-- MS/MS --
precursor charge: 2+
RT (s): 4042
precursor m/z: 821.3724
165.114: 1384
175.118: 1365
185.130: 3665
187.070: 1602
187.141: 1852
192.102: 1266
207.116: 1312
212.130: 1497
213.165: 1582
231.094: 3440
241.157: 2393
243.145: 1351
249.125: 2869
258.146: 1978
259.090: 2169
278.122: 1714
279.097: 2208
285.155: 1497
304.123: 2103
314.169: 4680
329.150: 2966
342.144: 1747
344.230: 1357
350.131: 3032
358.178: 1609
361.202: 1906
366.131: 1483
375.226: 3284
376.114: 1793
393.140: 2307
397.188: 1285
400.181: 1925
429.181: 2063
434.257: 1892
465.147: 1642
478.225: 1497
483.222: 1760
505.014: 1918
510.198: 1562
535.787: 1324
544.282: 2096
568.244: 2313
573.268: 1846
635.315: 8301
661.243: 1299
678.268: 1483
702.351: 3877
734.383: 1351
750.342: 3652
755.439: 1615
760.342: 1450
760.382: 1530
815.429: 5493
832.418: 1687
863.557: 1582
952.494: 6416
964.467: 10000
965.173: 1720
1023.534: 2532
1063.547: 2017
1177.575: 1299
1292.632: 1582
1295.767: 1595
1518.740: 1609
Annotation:
  175.118 y1 +R
  375.226 y3 +LS
  635.315 y5 +ME
  750.342 y6 +D
  964.467 y8 +TI
  1063.547 y9 +V
  1177.575 y10 +N
  1292.632 y11 +D
  187.070 b2 +DA
  350.131 b3 +Y
  678.268 b6 +DNV
  661.243 b6-NH3
  376.114 int. DME
  393.140 int. YDN
Peptide call: DAYDNVTIDMELSR
Conf.: 0.99
Other contenders: n/a
Modifications: none | Mass error: -3.0 ppm | Bond coverage: 9 of 13 | Protein match: Proline dehydrogenase (Prodh, F1MAR6) | Position in protein: 444-457 | Measured neutral mass: 1640.730 Da

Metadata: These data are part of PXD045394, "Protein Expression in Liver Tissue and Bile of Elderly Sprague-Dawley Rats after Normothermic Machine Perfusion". Organism of origin: Rattus norvegicus. Sample conditions: strain: Sprague-Dawley; material: liver tissue. The protease here was trypsin. Which instrument? impact II.